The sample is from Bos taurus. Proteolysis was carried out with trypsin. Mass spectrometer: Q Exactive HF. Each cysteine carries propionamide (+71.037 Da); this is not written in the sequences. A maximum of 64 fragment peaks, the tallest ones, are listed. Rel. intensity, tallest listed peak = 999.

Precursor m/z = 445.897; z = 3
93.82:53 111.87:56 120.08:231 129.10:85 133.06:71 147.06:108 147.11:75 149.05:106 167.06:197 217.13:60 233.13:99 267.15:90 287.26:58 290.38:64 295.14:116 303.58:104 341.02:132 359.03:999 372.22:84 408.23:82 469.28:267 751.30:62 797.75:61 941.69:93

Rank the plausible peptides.
1. FFIVACDPPQK (confidence 99%)

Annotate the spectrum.
120.08  imm F
129.10  y1-H2O
147.11  y1
267.15  a2
295.14  b2
372.22  y3
408.23  b3
469.28  y4

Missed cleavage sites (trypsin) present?
Zero missed sites.